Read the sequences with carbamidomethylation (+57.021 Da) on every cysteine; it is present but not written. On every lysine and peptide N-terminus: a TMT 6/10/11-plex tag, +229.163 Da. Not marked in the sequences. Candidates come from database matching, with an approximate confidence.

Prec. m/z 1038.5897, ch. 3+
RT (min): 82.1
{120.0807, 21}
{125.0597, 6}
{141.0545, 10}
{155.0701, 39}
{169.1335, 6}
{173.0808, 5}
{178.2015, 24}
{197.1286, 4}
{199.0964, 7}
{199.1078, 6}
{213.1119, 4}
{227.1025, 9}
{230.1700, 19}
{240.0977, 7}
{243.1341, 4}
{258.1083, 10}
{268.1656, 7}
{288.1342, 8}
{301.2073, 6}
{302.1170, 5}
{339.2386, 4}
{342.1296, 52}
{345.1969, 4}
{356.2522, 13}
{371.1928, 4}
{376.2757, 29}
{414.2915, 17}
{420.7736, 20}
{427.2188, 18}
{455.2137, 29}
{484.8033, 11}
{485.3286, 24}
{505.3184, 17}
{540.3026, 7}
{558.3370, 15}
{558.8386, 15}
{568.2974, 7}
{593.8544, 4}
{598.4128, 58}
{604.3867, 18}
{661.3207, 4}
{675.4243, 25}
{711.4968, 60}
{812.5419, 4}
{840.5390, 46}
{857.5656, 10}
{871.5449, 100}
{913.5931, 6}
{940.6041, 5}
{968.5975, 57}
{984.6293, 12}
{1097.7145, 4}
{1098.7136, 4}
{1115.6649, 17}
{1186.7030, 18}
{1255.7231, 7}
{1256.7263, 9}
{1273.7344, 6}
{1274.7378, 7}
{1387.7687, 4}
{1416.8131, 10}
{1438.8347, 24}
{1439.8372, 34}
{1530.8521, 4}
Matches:
* AIALLEQFASMTGIPEDIIPVAVEK 99%
Modified residues: only the fixed ones; Formula: C137[13C]8H239N29[15N]2O41S; Theoretical neutral mass: 3112.7500 Da; Matched intensity: 75%; Species: Mus musculus; Neutral mass: 3112.747 Da; Stretches of unproven order: M11-I14, P15-D17, P20-V21
Peak identities: 120.0807 is imm F, 169.1335 is internal PV-CO, 197.1286 is internal PV, 199.1078 is internal PE-CO, 227.1025 is internal PE, 230.1700 is whole tag, 240.0977 is internal EQ-H2O, 243.1341 is internal LE, 258.1083 is internal EQ, 268.1656 is internal GIP, 301.2073 is b1+, 342.1296 is internal PED, 371.1928 is internal LEQ, 376.2757 is y1+, 414.2915 is b2+, 455.2137 is internal IPED, 485.3286 is b3+, 505.3184 is y2+, 568.2974 is internal PEDII, 598.4128 is b4+, 604.3867 is y3+, 675.4243 is y4+, 711.4968 is b5+, 812.5419 is a6+, 840.5390 is b6+, 871.5449 is y6+, 940.6041 is a7+, 968.5975 is b7+, 984.6293 is y7+, 1097.7145 is y8+, 1098.7136 is y8+ M+1, 1115.6649 is b8+, 1186.7030 is b9+, 1255.7231 is b10-H2O+, 1256.7263 is b10-H2O+ M+1, 1273.7344 is b10+, 1274.7378 is b10+ M+1, 1438.8347 is y11+, 1439.8372 is y11+ M+1

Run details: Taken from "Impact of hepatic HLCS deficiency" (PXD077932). The origin of the sample is Mus musculus. Sample conditions: run type: fraction series; material: liver; genotype: Hlcs floxed; time: 24 h fasted; tmt mix: eGFP-injected control and iCre-injected Hlcs liver knockout; fraction: 24. Peptides were produced with trypsin as the protease. Fragmentation by HCD; spectra measured on Orbitrap Fusion Lumos.